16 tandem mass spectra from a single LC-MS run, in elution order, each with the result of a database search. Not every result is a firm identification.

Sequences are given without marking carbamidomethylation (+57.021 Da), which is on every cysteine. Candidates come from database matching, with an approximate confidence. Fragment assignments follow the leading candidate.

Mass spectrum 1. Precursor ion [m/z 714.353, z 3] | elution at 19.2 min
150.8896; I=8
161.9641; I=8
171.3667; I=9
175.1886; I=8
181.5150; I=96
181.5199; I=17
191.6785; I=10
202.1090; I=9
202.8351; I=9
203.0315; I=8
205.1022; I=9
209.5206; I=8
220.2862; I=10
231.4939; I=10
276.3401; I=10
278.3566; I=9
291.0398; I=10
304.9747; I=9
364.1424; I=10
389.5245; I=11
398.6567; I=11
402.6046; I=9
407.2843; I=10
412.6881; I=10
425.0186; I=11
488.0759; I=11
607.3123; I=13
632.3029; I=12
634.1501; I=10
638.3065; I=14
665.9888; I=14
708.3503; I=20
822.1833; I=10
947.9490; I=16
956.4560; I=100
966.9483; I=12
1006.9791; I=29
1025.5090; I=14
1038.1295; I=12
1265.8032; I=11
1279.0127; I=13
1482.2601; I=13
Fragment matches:
m/z 607.3123: y5
m/z 956.4560: y16(2+)
m/z 1006.9791: y17(2+) +T
m/z 947.9490: y16-17(2+)
m/z 708.3503: parent-18(3+)
Best match: KTPSLRDQPMDHQSLMEK
Reliability: 0.60
Other possibilities: none of these, 0.40
Observed mass: 2140.037 Da

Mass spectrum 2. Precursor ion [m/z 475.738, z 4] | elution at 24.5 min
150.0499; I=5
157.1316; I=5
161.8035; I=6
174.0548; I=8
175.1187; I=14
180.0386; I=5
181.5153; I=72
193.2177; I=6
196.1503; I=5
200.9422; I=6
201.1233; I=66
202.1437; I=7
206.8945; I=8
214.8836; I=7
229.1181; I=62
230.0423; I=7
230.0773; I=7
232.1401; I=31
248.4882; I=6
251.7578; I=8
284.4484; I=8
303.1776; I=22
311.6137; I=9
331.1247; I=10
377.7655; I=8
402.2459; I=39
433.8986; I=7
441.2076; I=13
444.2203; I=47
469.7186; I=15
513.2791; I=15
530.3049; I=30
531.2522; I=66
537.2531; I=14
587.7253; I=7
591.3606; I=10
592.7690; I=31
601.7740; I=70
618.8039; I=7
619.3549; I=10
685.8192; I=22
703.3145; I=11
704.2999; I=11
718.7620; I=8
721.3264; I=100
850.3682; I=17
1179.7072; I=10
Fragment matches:
m/z 175.1187: y1 +R
m/z 303.1776: y2 +Q
m/z 402.2459: y3 +V
m/z 530.3049: y4 +Q
m/z 441.2076: b8(2+)
m/z 469.7186: b9(2+) +G
m/z 601.7740: b11(2+) +YT
m/z 685.8192: b13(2+) +PA
m/z 513.2791: y4-17
m/z 592.7690: b11-18(2+)
Best match: VGFHMATHGYTPAQVQR
Reliability: 0.90
PTMs: none
Chemical formula: C84H126N26O23S
Matched intensity: 28%
Source protein: Uncharacterized protein (CHLRE_04g228550v5, A0A2K3DUU5)
Observed mass: 1898.923 Da
Order taken from the database: V1-H8, Y10-T11, P12-A13

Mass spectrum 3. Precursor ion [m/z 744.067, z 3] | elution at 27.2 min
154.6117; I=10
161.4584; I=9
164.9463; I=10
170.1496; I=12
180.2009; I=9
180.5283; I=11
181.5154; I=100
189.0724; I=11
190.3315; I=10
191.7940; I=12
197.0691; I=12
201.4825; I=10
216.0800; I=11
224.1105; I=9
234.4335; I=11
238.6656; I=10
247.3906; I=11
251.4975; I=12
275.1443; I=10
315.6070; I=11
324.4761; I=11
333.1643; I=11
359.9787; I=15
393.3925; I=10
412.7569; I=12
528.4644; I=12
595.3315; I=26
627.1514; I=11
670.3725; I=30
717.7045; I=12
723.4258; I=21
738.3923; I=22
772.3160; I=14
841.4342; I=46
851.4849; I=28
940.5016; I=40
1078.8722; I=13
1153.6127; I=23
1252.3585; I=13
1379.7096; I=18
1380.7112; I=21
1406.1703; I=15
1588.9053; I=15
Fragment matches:
m/z 670.3725: y6
m/z 841.4342: y8 +GN
m/z 940.5016: y9 +V
m/z 1153.6127: y11 +NV
m/z 1379.7096: y13 +PE
m/z 595.3315: b6
m/z 723.4258: b7 +K
m/z 851.4849: b8 +Q
m/z 738.3923: parent-17(3+)
m/z 1380.7112: y13+i
Best match: NRGGPLKQPENVVGNPVMPAR
Reliability: 0.90
PTMs: none
Chemical formula: C95H160N32O28S
Matched intensity: 37%
Observed mass: 2229.179 Da
Order taken from the database: N1-L6, P9-E10, N11-V12, G14-N15, P16-R21

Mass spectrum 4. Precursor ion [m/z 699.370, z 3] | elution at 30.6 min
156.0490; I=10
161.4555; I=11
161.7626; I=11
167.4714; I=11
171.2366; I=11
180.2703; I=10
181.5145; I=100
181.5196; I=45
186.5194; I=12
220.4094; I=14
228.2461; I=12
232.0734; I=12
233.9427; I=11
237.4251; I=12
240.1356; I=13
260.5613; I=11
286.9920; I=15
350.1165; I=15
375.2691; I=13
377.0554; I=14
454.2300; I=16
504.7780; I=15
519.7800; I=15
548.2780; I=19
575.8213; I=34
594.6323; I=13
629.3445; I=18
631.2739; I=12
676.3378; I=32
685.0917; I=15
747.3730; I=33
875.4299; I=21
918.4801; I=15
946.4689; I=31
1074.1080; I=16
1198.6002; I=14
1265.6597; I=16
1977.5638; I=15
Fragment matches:
m/z 548.2780: y5
m/z 676.3378: y6 +Q
m/z 747.3730: y7 +A
m/z 875.4299: y8 +Q
m/z 946.4689: y9 +A
m/z 575.8213: b12(2+)
m/z 240.1356: internal PAA
Best match: RQPAAGAGQSLLAQAQSQASR
Reliability: 0.90
PTMs: none
Chemical formula: C85H146N32O30
Matched intensity: 26%
Source protein: Uncharacterized protein (CHLRE_03g184200v5, A0A2K3DXY2)
Observed mass: 2095.088 Da
Order taken from the database: R1-L12, S17-R21

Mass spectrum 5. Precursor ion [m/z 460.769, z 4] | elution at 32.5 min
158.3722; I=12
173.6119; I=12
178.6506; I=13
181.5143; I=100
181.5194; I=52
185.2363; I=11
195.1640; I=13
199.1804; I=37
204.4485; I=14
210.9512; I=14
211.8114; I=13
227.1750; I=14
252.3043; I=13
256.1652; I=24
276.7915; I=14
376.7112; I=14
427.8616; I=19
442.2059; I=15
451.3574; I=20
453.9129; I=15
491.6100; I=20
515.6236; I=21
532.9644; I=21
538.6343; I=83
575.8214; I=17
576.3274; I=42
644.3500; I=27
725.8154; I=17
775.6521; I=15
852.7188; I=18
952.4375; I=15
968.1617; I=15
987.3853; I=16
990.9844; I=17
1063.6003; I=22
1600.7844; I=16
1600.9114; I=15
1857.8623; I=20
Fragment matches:
m/z 1063.6003: y9
m/z 575.8214: y10(2+) +S
m/z 644.3500: y11(2+) +H
m/z 538.6343: y15(3+)
m/z 576.3274: y16(3+) +I
m/z 227.1750: b2 +II
m/z 199.1804: a2
m/z 256.1652: internal IAA
Best match: IIAALAHSPALQTHLQR
Reliability: 0.90
PTMs: none
Chemical formula: C82H138N26O22
Matched intensity: 31%
Source protein: type I protein arginine methyltransferase (CHLRE_09g393050v5, A0A2K3DDC9)
Observed mass: 1839.047 Da
Order taken from the database: A3-A6, P9-R17

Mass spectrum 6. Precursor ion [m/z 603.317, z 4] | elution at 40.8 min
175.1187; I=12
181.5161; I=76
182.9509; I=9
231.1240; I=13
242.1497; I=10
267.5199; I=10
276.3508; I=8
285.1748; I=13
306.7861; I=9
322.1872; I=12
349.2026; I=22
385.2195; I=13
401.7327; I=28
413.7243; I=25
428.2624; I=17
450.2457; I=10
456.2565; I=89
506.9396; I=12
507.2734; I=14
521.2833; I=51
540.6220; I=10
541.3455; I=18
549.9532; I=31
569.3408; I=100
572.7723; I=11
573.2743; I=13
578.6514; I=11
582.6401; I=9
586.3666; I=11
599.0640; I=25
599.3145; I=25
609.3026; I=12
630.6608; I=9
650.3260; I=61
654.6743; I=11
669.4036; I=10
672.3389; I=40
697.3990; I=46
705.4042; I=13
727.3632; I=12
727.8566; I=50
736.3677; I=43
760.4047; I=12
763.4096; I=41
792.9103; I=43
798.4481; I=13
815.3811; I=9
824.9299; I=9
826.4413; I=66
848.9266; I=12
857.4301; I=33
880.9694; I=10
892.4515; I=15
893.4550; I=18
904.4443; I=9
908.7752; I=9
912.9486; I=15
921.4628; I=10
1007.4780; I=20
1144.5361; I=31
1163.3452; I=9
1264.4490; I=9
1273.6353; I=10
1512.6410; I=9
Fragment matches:
m/z 175.1187: y1 +R
m/z 322.1872: y2 +F
m/z 450.2457: y3 +Q
m/z 521.2833: y4 +A
m/z 650.3260: y5 +E
m/z 763.4096: y6 +L
m/z 892.4515: y7 +E
m/z 1007.4780: y8 +D
m/z 1144.5361: y9 +H
m/z 572.7723: y9(2+)
m/z 672.3389: y11(2+) +AK
m/z 736.3677: y12(2+) +Q
m/z 792.9103: y13(2+) +L
m/z 857.4301: y14(2+) +E
m/z 921.4628: y15(2+) +Q
m/z 385.2195: b3 +RVE
m/z 456.2565: b4 +A
m/z 569.3408: b5 +L
m/z 285.1748: b5(2+)
m/z 697.3990: b6 +Q
m/z 349.2026: b6(2+)
m/z 826.4413: b7 +E
m/z 413.7243: b7(2+)
m/z 506.9396: b13(3+)
m/z 549.9532: b14(3+) +E
m/z 880.9694: b15(2+) +L
m/z 630.6608: b16(3+) +E
m/z 727.3632: y12-18(2+)
m/z 727.8566: y12-17(2+)
m/z 912.9486: y15-17(2+)
m/z 428.2624: a4
m/z 541.3455: a5
m/z 669.4036: a6
m/z 798.4481: a7
m/z 599.0640: parent-17(4+)
m/z 242.1497: internal LQ
m/z 507.2734: b13(3+)+i
m/z 573.2743: y9(2+)+i
m/z 599.3145: parent-17(4+)+i
Best match: RVEALQELQAKHDELEAQFR
Reliability: 0.99
PTMs: none
Chemical formula: C104H168N32O34
Matched intensity: 76%
Source protein: Uncharacterized protein (CHLRE_09g416350v5, A8J513)
Observed mass: 2409.239 Da
Order taken from the database: R1-E3, A10-K11

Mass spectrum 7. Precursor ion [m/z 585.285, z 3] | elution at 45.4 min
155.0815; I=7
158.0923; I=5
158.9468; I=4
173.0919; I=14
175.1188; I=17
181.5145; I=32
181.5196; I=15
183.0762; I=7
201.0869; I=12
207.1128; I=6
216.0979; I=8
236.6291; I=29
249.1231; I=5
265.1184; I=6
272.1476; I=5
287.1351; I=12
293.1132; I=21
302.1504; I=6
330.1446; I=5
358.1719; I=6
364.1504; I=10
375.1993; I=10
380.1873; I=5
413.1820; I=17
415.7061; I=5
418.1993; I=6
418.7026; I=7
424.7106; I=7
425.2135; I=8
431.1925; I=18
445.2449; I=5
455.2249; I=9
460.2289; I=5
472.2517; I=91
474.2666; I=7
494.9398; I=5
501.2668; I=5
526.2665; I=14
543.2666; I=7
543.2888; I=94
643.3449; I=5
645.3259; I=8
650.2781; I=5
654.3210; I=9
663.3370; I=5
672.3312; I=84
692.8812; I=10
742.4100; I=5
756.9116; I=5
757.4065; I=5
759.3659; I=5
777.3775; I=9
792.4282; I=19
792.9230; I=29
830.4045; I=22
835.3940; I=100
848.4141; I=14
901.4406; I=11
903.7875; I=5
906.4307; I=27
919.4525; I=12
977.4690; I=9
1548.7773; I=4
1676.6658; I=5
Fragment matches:
m/z 175.1188: y1 +R
m/z 375.1993: y3 +AE
m/z 472.2517: y4 +P
m/z 236.6291: y4(2+)
m/z 543.2888: y5 +A
m/z 272.1476: y5(2+)
m/z 672.3312: y6 +E
m/z 835.3940: y7 +Y
m/z 418.1993: y7(2+)
m/z 906.4307: y8 +A
m/z 977.4690: y9 +A
m/z 201.0869: b2 +EA
m/z 663.3370: b6
m/z 777.3775: b7 +N
m/z 848.4141: b8 +A
m/z 919.4525: b9 +A
m/z 158.0923: y1-17
m/z 287.1351: y2-17
m/z 358.1719: y3-17
m/z 455.2249: y4-17
m/z 526.2665: y5-17
m/z 654.3210: y6-18
m/z 183.0762: b2-18
m/z 330.1446: b3-18
m/z 431.1925: b4-18
m/z 645.3259: b6-18
m/z 759.3659: b7-18
m/z 830.4045: b8-18
m/z 901.4406: b9-18
m/z 173.0919: a2
m/z 216.0979: internal TN
m/z 249.1231: internal FT
m/z 265.1184: internal YE-28
m/z 293.1132: internal YE
m/z 364.1504: internal AYE
Best match: EAFTITNAAYEAPAER
Reliability: 0.99
PTMs: none
Chemical formula: C77H116N20O27
Matched intensity: 74%
Source protein: Fibrocystin-L (CHLRE_07g340450v5, A0A2K3DKH4)
Observed mass: 1752.833 Da
Order taken from the database: E1-A2, F3-T6, A14-E15

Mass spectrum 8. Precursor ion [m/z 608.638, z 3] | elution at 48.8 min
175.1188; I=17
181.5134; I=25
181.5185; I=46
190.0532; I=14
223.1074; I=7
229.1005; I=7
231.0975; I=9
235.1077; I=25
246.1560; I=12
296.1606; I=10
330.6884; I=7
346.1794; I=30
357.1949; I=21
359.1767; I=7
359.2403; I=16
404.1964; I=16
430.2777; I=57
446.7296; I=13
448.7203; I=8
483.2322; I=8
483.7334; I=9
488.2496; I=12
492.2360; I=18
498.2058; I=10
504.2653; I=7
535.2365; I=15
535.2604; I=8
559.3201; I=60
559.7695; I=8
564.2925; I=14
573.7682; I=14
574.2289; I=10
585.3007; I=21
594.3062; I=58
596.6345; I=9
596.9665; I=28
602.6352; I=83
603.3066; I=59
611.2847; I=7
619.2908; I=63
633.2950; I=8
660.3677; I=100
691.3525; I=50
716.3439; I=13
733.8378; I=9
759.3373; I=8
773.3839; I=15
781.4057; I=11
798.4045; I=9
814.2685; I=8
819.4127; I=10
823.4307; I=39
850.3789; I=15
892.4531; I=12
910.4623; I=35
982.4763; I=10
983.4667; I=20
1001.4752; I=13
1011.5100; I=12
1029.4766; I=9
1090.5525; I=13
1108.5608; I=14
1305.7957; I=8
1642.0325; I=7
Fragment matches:
m/z 175.1188: y1 +R
m/z 246.1560: y2 +A
m/z 359.2403: y3 +L
m/z 430.2777: y4 +A
m/z 559.3201: y5 +E
m/z 660.3677: y6 +T
m/z 330.6884: y6(2+)
m/z 823.4307: y7 +Y
m/z 910.4623: y8 +S
m/z 1011.5100: y9 +T
m/z 1108.5608: y10 +P
m/z 603.3066: y11(2+) +P
m/z 781.4057: y14(2+) +KPM
m/z 488.2496: b4
m/z 619.2908: b5 +M
m/z 716.3439: b6 +P
m/z 1001.4752: b9 +PTS
m/z 633.2950: b11(2+) +YT
m/z 892.4531: y8-18
m/z 446.7296: y8-18(2+)
m/z 1090.5525: y10-18
m/z 594.3062: y11-18(2+)
m/z 448.7203: b8-18(2+)
m/z 983.4667: b9-18
m/z 492.2360: b9-18(2+)
m/z 573.7682: b10-18(2+)
m/z 235.1077: a2
m/z 602.6352: parent-18(3+)
m/z 229.1005: internal PM
m/z 231.0975: internal TE
m/z 296.1606: internal PPT
m/z 357.1949: internal KPM
m/z 504.2653: internal FKPM
m/z 611.2847: internal PMPPTS
Best match: DFKPMPPTSYTEALAR
Reliability: 0.99
PTMs: none
Chemical formula: C82H126N20O25S
Matched intensity: 66%
Source protein: Tyrosine specific protein phosphatases domain-containing protein (CHLRE_07g325724v5, A0A2K3DJD8)
Observed mass: 1822.892 Da
Order taken from the database: D1-F2, K3-P4

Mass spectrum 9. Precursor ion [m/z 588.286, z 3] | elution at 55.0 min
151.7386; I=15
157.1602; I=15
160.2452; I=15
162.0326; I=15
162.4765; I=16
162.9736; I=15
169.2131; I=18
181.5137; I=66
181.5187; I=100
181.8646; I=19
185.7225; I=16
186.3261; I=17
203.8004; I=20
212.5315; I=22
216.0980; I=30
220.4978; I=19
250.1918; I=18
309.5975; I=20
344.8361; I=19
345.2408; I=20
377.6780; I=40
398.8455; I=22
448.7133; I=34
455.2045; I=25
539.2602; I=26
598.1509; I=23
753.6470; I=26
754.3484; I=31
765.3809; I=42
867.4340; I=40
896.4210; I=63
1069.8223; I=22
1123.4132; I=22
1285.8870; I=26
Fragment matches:
m/z 765.3809: y7
m/z 896.4210: y8 +M
m/z 448.7133: y8(2+)
m/z 216.0980: b2 +SQ
m/z 754.3484: b8
m/z 867.4340: b9 +I
Best match: SQAANPNAIMESM(ox)ALAK
Reliability: 0.90
PTMs: oxidation on M13
Chemical formula: C72H123N21O26S2
Matched intensity: 26%
Source protein: Central pair complex 1 (CPC1, Q6J4H1)
Observed mass: 1761.836 Da
Order taken from the database: S1-Q2, A3-A8, E11-K17

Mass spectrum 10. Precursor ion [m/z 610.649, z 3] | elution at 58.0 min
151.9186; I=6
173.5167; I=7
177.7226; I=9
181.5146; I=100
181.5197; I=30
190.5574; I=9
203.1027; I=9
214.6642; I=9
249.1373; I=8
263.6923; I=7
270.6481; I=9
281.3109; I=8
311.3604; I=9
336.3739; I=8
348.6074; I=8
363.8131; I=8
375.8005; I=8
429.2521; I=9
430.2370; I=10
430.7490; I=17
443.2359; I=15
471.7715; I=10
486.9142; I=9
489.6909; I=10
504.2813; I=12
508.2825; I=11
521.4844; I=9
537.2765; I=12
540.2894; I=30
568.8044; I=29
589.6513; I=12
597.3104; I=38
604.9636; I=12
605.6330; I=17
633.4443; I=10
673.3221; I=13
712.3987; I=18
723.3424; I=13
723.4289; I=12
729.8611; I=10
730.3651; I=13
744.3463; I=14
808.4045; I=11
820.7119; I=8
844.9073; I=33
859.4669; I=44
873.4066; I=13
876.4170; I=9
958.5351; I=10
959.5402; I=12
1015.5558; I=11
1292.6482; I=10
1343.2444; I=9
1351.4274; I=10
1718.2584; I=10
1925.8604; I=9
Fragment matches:
m/z 443.2359: y5
m/z 540.2894: y6 +P
m/z 270.6481: y6(2+)
m/z 597.3104: y7 +G
m/z 744.3463: y8 +M(ox)
m/z 712.3987: b6
m/z 859.4669: b7 +F
m/z 430.2370: b7(2+)
m/z 958.5351: b8 +V
m/z 1015.5558: b9 +G
m/z 508.2825: b9(2+)
m/z 808.4045: y10-64
Best match: RLDDVLFVGAM(ox)GPPGGGR
Reliability: 0.90
PTMs: oxidation on M11
Chemical formula: C79H128N24O24S
Matched intensity: 27%
Source protein: AAA+ ATPase domain-containing protein (CHLRE_02g107050v5, A0A2K3E2P7)
Observed mass: 1828.925 Da
Order taken from the database: R1-L6, P14-R18

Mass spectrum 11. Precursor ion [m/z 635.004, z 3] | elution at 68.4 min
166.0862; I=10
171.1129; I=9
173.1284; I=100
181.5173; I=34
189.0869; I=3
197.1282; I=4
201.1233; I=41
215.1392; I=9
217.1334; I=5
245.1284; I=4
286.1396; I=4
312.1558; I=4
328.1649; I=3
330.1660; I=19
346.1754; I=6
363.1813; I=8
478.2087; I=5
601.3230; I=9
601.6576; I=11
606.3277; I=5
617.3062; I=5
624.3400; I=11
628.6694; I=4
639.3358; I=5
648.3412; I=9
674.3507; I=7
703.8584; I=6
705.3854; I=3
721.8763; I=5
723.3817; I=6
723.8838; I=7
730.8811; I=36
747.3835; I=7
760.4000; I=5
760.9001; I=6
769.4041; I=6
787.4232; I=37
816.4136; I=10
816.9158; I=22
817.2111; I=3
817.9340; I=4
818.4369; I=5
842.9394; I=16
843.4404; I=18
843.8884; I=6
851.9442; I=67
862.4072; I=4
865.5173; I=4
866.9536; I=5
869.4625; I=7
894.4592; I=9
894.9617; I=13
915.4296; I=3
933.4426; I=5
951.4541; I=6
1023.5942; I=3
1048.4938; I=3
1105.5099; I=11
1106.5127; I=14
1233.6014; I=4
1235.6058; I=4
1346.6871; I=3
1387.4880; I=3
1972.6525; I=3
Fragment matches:
m/z 166.0862: y1 +F
m/z 624.3400: y5
m/z 865.5173: y7 +LK
m/z 1023.5942: y9 +GT
m/z 730.8811: y13(2+)
m/z 787.4232: y14(2+) +L
m/z 851.9442: y15(2+) +E
m/z 201.1233: b2 +SL
m/z 330.1660: b3 +E
m/z 869.4625: b16(2+)
m/z 606.3277: y5-18
m/z 721.8763: y13-18(2+)
m/z 842.9394: y15-18(2+)
m/z 312.1558: b3-18
m/z 862.4072: b8-18
m/z 173.1284: a2
m/z 171.1129: internal LG
m/z 197.1282: internal TL-18
m/z 215.1392: internal TL
m/z 217.1334: internal PF-28
m/z 245.1284: internal PF
m/z 328.1649: internal PFT-18
m/z 346.1754: internal PFT
m/z 843.4404: y15-18(2+)+i
Best match: SLELGQDHGTLKPFTLF
Reliability: 0.90
PTMs: none
Chemical formula: C88H135N21O26
Matched intensity: 60%
Source protein: Uncharacterized protein (CHLRE_02g095115v5, A0A2K3E1N1)
Observed mass: 1901.990 Da
Order taken from the database: S1-L2, G5-H8, G9-T10, L11-K12, P13-L16

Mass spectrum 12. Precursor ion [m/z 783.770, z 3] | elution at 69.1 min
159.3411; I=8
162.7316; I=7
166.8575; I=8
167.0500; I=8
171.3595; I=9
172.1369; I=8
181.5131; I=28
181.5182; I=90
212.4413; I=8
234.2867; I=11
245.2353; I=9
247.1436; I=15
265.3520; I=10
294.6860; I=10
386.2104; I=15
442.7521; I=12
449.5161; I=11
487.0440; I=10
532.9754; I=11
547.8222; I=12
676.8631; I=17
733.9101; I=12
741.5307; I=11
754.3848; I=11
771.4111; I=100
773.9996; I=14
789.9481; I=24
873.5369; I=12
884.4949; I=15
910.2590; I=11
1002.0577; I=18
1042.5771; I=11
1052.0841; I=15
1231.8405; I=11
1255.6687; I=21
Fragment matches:
m/z 771.4111: y7
m/z 386.2104: y7(2+)
m/z 884.4949: y8 +L
m/z 442.7521: y8(2+)
m/z 547.8222: y10(2+) +PL
m/z 1052.0841: y19(2+)
m/z 247.1436: b2 +VF
m/z 1255.6687: b11
m/z 676.8631: b12(2+) +P
m/z 789.9481: b14(2+) +LL
m/z 754.3848: y7-17
Best match: VFTPDRLPLTDPLLPSIQGNR
Reliability: 0.90
PTMs: none
Chemical formula: C106H173N29O31
Matched intensity: 43%
Source protein: Uncharacterized protein (CHLRE_11g467950v5, A0A2K3D829)
Observed mass: 2348.288 Da
Order taken from the database: V1-F2, T3-D11, P15-R21

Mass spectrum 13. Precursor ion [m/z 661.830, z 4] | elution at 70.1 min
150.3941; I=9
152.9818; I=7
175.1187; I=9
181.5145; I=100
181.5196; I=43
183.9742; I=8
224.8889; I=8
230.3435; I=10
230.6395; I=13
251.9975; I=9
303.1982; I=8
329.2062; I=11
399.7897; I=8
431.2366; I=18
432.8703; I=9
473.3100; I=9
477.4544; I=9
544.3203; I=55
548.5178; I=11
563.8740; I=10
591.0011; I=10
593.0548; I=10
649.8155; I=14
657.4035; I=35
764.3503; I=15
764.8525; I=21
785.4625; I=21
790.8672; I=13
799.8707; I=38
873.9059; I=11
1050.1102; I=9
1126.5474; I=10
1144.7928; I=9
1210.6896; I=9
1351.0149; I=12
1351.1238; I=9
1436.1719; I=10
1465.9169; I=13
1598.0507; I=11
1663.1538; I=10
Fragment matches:
m/z 175.1187: y1 +R
m/z 431.2366: y3 +QQ
m/z 544.3203: y4 +I
m/z 657.4035: y5 +L
m/z 329.2062: y5(2+)
m/z 785.4625: y6 +Q
m/z 649.8155: b11(2+)
m/z 764.3503: b13(2+) +ND
m/z 799.8707: b14(2+) +A
m/z 790.8672: b14-18(2+)
m/z 764.8525: b13(2+)+i
Best match: KDGKTYTFDELNDAFNQLIQQR
Reliability: 0.90
PTMs: none
Chemical formula: C116H178N32O39
Matched intensity: 38%
Observed mass: 2643.291 Da
Order taken from the database: K1-L11, N12-D13, F15-N16

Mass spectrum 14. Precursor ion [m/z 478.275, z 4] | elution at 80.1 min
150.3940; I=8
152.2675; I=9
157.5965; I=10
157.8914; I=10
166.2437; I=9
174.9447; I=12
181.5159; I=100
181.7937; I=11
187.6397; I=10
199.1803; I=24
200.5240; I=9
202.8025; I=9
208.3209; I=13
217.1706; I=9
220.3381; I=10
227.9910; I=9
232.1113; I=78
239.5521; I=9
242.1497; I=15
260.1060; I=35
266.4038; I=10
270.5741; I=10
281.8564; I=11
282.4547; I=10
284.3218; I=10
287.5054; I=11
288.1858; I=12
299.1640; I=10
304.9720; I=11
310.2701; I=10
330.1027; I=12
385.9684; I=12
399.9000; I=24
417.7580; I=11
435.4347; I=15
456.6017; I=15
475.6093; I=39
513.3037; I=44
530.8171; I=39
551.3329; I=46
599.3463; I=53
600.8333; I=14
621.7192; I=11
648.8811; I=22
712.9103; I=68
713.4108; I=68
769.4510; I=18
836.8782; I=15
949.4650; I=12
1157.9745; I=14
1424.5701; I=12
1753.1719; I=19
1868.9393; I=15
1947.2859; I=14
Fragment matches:
m/z 530.8171: y9(2+)
m/z 599.3463: y10(2+) +H
m/z 399.9000: y10(3+)
m/z 648.8811: y11(2+) +V
m/z 456.6017: y12(3+) +A
m/z 712.9103: y13(2+) +G
m/z 475.6093: y13(3+)
m/z 769.4510: y14(2+) +L
m/z 513.3037: y14(3+)
m/z 260.1060: b2 +CV
m/z 232.1113: a2
m/z 242.1497: internal LGA
m/z 713.4108: y13(2+)+i
Best match: CVLLGAVHGIVEALFRR
Reliability: 0.90
PTMs: only the fixed ones
Chemical formula: C86H144N26O21S
Matched intensity: 46%
Source protein: Acetohydroxy-acid reductoisomerase (CHLRE_10g434750v5, A8IAT4)
Observed mass: 1909.071 Da
Order taken from the database: C1-V2, G9-R17

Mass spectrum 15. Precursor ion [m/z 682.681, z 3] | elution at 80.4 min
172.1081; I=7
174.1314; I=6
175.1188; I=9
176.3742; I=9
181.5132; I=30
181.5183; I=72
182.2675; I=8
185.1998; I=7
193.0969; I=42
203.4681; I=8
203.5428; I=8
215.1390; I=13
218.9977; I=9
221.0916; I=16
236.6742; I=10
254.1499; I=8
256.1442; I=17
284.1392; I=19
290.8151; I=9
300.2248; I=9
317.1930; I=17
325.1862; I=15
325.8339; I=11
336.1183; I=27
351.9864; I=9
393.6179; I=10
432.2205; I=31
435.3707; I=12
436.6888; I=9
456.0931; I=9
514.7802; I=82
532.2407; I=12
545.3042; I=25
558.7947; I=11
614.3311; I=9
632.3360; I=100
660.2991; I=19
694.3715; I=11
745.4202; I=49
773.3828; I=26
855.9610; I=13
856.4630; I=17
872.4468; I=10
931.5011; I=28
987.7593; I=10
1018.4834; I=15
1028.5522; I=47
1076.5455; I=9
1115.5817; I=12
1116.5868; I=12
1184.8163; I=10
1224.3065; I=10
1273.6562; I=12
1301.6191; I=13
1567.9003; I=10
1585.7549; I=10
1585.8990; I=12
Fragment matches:
m/z 175.1188: y1 +R
m/z 317.1930: y3 +AA
m/z 432.2205: y4 +D
m/z 545.3042: y5 +L
m/z 632.3360: y6 +S
m/z 745.4202: y7 +I
m/z 931.5011: y8 +W
m/z 1028.5522: y9 +P
m/z 514.7802: y9(2+)
m/z 1115.5817: y10 +S
m/z 1273.6562: y12 +SA
m/z 855.9610: y17(2+)
m/z 221.0916: b2 +GY
m/z 336.1183: b3 +D
m/z 532.2407: b5 +PV
m/z 660.2991: b7 +GA
m/z 773.3828: b8 +L
m/z 1018.4834: b11 +SAS
m/z 1301.6191: b13 +PW
m/z 614.3311: y6-18
m/z 193.0969: a2
m/z 254.1499: internal PVG
m/z 256.1442: internal PW-28
m/z 284.1392: internal PW
m/z 325.1862: internal PVGA
m/z 856.4630: y17(2+)+i
m/z 1116.5868: y10+i
Best match: GYDPVGALSASPWISLDAAR
Reliability: 0.99
PTMs: none
Chemical formula: C92H140N24O29
Matched intensity: 65%
Source protein: Uncharacterized protein (CHLRE_12g555378v5, A0A2K3D742)
Observed mass: 2045.021 Da
Order taken from the database: G1-Y2, P4-V5, G6-A7, S9-A10

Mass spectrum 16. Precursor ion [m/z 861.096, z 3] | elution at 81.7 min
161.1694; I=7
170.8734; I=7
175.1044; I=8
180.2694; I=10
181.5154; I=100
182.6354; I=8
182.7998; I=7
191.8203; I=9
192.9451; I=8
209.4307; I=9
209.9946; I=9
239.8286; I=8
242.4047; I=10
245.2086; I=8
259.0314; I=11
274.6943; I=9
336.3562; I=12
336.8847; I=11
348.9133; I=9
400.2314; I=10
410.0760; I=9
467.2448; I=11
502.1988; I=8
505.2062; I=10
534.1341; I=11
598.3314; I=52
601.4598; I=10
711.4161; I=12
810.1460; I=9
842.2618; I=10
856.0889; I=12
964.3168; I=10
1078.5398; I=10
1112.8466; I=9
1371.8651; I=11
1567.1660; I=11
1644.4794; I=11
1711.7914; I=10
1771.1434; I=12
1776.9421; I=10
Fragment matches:
m/z 400.2314: y3 +PQR
m/z 598.3314: y5 +PT
m/z 711.4161: y6 +I
m/z 467.2448: b7(2+)
Best match: WVDKIYQLMDNVDSYIPTPQR
Reliability: 0.60
Other possibilities: none of these, 0.40
Observed mass: 2580.266 Da

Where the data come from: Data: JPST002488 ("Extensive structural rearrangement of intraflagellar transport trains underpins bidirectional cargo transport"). Material from Chlamydomonas reinhardtii was analysed. Deciliated cilia cross-linked in situ with 1 mM DSSO, acetone precipitated, reduced, alkylated, digested with trypsin/LysC, C18 desalted, fractionated by Superdex 30 size exclusion chromatography; Orbitrap Eclipse LC-MS with FAIMS at several compensation voltages. Conditions of this sample: strain: CC-4422 (dhc1b-3, mt+); genotype: dhc1b-3 temperature-sensitive dynein-2 heavy chain mutant; material: cilia; treatment: 34 °C for 10 hours, in situ DSSO cross-linking; medium: Tris-acetate-phosphate (TAP); extract: DSSO cross-linked peptides, size exclusion chromatography fraction; fraction: SEC C4. Proteins were cut into peptides with trypsin. These spectra were measured on Orbitrap Eclipse.